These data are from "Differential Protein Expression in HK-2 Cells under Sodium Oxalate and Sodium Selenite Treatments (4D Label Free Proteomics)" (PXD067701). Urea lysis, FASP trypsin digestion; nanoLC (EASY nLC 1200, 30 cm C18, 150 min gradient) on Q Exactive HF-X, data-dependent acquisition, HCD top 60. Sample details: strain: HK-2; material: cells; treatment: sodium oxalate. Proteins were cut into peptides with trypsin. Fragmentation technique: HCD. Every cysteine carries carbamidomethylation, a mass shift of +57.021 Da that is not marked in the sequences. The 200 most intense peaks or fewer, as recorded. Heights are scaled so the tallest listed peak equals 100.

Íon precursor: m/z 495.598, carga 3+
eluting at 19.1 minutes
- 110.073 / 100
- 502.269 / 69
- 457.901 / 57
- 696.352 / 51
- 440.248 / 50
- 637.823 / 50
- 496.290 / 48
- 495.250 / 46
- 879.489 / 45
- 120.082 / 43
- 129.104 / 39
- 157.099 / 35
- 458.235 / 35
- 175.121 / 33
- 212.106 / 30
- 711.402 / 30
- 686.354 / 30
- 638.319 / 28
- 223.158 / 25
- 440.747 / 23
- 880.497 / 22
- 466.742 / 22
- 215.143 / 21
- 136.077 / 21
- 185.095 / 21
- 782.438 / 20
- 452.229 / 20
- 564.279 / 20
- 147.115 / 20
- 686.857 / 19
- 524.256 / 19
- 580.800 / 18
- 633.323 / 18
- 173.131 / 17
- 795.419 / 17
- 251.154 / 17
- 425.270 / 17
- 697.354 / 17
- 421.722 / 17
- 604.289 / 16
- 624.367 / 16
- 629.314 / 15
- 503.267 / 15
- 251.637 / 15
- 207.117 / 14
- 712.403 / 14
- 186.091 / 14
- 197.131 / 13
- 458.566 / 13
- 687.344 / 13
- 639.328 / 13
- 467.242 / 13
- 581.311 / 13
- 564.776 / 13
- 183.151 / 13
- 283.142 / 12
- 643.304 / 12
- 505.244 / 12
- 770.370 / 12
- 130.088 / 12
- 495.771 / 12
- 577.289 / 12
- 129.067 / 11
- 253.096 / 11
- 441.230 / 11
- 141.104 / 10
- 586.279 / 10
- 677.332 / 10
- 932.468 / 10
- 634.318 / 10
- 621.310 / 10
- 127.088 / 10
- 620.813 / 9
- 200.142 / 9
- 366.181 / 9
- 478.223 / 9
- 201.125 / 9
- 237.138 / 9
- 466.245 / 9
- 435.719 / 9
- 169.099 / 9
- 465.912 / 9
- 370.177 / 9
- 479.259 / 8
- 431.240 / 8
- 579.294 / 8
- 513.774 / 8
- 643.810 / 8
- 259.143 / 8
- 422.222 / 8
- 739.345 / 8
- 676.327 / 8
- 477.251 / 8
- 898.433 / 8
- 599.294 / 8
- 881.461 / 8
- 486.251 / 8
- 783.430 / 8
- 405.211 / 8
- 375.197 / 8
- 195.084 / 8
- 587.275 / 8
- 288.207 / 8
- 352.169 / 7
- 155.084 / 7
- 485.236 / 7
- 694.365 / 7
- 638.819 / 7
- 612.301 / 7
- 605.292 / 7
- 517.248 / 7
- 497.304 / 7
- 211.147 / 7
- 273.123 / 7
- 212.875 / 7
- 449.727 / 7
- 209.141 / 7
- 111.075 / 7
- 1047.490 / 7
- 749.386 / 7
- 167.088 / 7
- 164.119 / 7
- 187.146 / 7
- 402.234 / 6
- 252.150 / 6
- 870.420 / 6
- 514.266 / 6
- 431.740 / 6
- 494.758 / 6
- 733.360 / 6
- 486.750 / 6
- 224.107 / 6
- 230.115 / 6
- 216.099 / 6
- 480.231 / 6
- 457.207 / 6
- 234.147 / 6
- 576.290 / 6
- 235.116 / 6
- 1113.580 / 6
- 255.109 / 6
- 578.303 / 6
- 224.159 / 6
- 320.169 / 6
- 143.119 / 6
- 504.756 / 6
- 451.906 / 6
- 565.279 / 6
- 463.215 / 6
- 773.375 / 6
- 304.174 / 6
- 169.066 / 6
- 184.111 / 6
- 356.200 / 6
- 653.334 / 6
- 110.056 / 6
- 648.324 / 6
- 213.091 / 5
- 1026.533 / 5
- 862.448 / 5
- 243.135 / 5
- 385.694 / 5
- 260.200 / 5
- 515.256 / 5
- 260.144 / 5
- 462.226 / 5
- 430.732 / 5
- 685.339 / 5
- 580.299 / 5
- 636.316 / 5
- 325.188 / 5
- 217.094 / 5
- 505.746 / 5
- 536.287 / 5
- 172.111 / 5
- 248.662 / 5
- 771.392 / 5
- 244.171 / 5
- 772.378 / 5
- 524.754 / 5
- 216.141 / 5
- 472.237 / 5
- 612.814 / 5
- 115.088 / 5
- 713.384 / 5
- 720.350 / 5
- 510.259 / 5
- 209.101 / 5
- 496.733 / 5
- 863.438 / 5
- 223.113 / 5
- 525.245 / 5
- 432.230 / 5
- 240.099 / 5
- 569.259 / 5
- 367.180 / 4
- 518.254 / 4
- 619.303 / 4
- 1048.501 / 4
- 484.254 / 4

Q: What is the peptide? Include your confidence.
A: LPNLDHVGHPTER (0.99)

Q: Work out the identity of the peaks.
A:
immonium H 110.073
immonium H M+1 111.075
y1 175.121
a2 183.151
b2 211.147
y4++ 251.637
y5++ 320.169
b3 325.188
internal LDH 366.181
y3 405.211
y12+++ 457.901
y12+++ M+1 458.235
y12+++ M+2 458.566
y8++ 466.742
y8++ M+1 467.242
y4-H2O 484.254
y4-NH3 485.236
y4 502.269
y9-H2O++ 515.256
y9++ 524.256
y9++ M+1 524.754
y10++ 580.800
y5-H2O 621.310
y11-NH3++ 629.314
y11++ 637.823
y11++ M+1 638.319
y11++ M+2 638.819
y12++ 686.354
y12++ M+1 686.857
y6 696.352
y6 M+1 697.354
y7 795.419
y8 932.468